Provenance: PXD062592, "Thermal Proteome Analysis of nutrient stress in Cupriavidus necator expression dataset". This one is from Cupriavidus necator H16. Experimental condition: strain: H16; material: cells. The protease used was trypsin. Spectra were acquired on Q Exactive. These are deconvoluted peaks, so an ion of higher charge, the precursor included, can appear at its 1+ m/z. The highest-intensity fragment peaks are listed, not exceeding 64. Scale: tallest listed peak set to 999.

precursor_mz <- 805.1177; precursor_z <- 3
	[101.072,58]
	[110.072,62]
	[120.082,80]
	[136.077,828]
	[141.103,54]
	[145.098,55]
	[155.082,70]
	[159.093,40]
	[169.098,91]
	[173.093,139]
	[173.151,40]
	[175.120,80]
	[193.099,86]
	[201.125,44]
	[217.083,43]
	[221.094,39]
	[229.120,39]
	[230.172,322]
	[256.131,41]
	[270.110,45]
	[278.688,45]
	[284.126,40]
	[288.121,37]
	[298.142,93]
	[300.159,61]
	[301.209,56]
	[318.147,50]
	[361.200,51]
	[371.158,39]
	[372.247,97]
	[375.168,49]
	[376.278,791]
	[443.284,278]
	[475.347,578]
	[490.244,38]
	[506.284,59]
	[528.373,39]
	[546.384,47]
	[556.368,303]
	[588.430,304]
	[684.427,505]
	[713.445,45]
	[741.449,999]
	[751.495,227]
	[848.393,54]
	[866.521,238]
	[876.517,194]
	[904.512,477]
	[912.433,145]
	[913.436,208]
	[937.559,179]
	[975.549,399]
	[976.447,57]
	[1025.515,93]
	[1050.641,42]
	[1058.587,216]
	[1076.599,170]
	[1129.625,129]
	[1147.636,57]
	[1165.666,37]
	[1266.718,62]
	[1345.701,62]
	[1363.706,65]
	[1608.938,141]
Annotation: 376.278 y1+ +K[+229.1629], 475.347 y2+ +V, 588.430 y3+ +L, 751.495 y4+ +Y, 866.521 y5+ +D, 937.559 y6+ +A, 1050.641 y7+ +L, 1165.666 y8+ +D, 1266.718 y9+ +T, 301.209 b1+ +[+229.1629]-A, 372.247 b2+ +A, 443.284 b3+ +A, 556.368 b4+ +L, 684.427 b5+ +Q, 741.449 b6+ +G, 904.512 b7+ +Y, 975.549 b8+ +A, 1076.599 b9+ +T, 1147.636 b10+ +A, 1363.706 b12+ +TD, 1058.587 b9-H2O+, 1129.625 b10-H2O+, 1345.701 b12-H2O+, 528.373 a4+, 876.517 a7+, 145.098 internal AT-CO, 155.082 internal AT-H2O, 173.093 internal AT, 193.099 internal GY-CO, 201.125 internal DL-CO, 217.083 internal TD, 221.094 internal GY, 229.120 internal DL, 270.110 internal ATD-H2O, 288.121 internal ATD, 300.159 internal DLA, 101.072 Q immonium, 136.077 Y immonium, 230.172 tag ion
Best candidate: [+229.1629]-AAALQGYATATDLADYLVK[+229.1629]
Confidence: very high
Modifications: a TMT 6/10/11-plex tag on the N-terminus and a TMT 6/10/11-plex tag on K19 | Elemental formula: C104[13C]8H179N23[15N]2O33 | Calculated mass: 2412.3306 Da | Precursor error: +0.3 ppm | Bonds covered: 18 of 18 | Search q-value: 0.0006 | Protein match: Argininosuccinate lyase (argH, Q0K7M0) | Observed mass: 2412.331 Da | Residues whose order the peaks leave open: none